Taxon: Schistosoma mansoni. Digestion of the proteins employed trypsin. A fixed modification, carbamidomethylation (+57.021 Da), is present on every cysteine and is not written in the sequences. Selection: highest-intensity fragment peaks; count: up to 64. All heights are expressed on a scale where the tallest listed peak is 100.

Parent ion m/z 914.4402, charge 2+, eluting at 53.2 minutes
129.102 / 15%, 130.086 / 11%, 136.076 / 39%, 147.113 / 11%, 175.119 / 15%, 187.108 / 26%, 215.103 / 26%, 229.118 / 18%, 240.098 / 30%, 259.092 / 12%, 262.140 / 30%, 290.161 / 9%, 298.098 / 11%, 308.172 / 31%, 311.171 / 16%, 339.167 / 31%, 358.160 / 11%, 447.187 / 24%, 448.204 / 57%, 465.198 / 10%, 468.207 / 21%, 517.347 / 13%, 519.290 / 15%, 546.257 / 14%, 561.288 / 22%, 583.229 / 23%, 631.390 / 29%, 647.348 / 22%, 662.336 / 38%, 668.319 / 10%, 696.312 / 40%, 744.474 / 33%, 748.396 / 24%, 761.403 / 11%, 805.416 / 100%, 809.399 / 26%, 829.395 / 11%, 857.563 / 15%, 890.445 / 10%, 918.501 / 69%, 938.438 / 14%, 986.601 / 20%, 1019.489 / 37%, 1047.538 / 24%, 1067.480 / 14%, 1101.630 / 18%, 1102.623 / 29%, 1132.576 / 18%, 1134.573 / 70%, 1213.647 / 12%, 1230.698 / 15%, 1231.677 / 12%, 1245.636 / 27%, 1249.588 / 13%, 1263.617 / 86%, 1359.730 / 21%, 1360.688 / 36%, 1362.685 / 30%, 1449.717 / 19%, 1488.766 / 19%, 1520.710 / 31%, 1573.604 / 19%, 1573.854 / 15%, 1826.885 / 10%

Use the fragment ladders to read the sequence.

The precursor m/z of 914.4402 at charge 2+ translates to a neutral mass of 1826.866 Da.

y series (read from the C-terminus; start 19.018, water plus a proton):
y1 147.113: +128.095 = K
y2 262.140: +115.027 = D
y ion 448.204: +186.064 = possibly W, or A + D, or E + G (order not shown)
y ion 561.288: +113.084 = L/I
y ion 662.336: +101.048 = T
y ion 761.403: +99.067 = V
y ion 890.445: +129.042 = E
y ion 1019.489: +129.044 = E
y ion 1132.576: +113.087 = L/I
y ion 1360.688: +228.112 = possibly D + L/I, or E + V, or M + P (order not shown)
y ion 1520.710: +160.022 = C(+57.02)
Final y -> MH+: 307.16 = residues not identified by this step

b series, reading in from the N-terminus, initial value a proton (1.007):
b ion 308.172: +307.165 = residues not identified by this step
b ion 468.207: +160.035 = C(+57.02)
b ion 583.229: +115.022 = D
b ion 696.312: +113.083 = L/I
b ion 809.399: +113.087 = L/I
b ion 938.438: +129.039 = E
b ion 1067.480: +129.042 = E

From these steps alone: [gap 307.165]CDLLEEVTL[gap 186.064]DK. I and L are not distinguished.

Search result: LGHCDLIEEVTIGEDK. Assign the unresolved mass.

307.165: LGH, 307.164 by calculation
186.064: GE, 186.064 by calculation
The peptide's calculated mass is 1826.872 Da.

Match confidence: confident, 99%
Fragment ions:
129.10 y1-H2O
130.09 y1-NH3
147.11 y1
262.14 y2
290.16 b3-H2O
308.17 b3
358.16 EEV internal
448.20 y4
468.21 b4
561.29 y5
583.23 b5
662.34 y6
668.32 a6
696.31 b6
761.40 y7
809.40 b7
829.40 y14++
890.45 y8
938.44 b8
1019.49 y9
1067.48 b9
1132.58 y10
1249.59 b11-H2O
1360.69 y12
1362.69 b12-H2O
1520.71 y13